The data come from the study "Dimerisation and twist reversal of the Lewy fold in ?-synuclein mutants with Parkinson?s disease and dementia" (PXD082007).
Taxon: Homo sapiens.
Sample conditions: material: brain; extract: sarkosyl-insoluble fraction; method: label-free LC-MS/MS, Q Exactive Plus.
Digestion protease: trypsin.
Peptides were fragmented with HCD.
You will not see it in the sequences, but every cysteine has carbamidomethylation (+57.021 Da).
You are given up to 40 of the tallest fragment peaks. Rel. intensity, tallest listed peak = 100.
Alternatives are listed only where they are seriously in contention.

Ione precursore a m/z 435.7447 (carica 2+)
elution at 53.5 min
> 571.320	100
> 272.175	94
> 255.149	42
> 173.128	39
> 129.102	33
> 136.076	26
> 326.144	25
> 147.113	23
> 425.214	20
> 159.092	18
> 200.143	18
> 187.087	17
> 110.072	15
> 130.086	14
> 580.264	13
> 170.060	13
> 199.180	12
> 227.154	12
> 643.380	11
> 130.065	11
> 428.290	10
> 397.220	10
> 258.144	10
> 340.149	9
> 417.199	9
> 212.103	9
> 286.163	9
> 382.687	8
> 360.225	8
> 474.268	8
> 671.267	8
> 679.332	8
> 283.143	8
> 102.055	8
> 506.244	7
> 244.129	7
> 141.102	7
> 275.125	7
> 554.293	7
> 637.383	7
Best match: WIPNNVK
Certainty: toss-up, 50%
Alternatives: WLPNNVK - toss-up, 50%
Leucine and isoleucine cannot be told apart here.
Neutral mass: 869.475 Da
Peak identities, assuming the first:
* 147.113 = y1
* 360.225 = y3
* 474.268 = y4
* 571.320 = y5
* 286.163 = y5++
* 397.220 = b3
* 129.102 = y1-H2O
* 130.086 = y1-NH3
* 554.293 = y5-NH3
* 272.175 = a2
* 212.103 = int(PN)
* 326.144 = int(PNN)
* 425.214 = int(PNNV)
* 159.092 = W immonium